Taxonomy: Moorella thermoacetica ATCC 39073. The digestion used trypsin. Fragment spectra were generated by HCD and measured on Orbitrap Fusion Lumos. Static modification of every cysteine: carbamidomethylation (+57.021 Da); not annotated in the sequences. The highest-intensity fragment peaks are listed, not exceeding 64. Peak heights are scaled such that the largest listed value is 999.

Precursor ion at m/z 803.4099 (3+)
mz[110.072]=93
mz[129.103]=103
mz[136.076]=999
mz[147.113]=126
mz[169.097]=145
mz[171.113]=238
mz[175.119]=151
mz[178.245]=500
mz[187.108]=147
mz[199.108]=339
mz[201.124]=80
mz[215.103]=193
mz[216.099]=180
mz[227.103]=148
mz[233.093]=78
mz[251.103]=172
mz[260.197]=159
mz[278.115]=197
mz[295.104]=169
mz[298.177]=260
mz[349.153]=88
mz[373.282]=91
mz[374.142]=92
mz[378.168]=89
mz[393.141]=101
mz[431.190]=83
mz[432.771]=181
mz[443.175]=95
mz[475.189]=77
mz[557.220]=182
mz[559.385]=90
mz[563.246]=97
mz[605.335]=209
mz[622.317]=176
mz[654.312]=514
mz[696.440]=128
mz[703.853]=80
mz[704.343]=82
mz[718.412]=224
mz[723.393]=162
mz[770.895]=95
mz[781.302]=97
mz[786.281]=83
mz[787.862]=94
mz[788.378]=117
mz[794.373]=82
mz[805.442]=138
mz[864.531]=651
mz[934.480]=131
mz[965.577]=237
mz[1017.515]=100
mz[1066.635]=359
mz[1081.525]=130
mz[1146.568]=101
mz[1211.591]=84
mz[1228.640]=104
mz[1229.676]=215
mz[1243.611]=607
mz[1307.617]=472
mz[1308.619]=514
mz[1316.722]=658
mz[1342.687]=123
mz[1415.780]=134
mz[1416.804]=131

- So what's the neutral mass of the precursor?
  2407.208 Da = 3 × (m/z − 1.00728).

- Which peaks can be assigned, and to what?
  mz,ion
147.113,y1 +K
260.197,y2 +L
373.282,y3 +I
559.385,y5 +SV
696.440,y6 +H
864.531,y8 +PA
432.771,y8^2
965.577,y9 +T
1066.635,y10 +T
1229.676,y11 +Y
1316.722,y12 +S
1415.780,y13 +V
215.103,b2 +VD
378.168,b3 +Y
563.246,b5 +NA
129.103,y1-H2O
1146.568,y21-NH3^2
475.189,b4-NH3
187.108,a2
349.153,internal YNA
393.141,internal DYN
431.190,internal NTNT
110.072,immonium H
136.076,immonium Y

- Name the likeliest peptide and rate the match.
  VDYNANTNTVSYTTPAHSVILK (0.99)
Likely interfering peptide: TPVPEM[Oxidation]ESLTELSR/2 at m/z 802.90, with y1 175.119, b2 199.108, b3 298.177, y6 718.412, y7 805.442, y8 934.480, y9 1081.525, y11 1307.617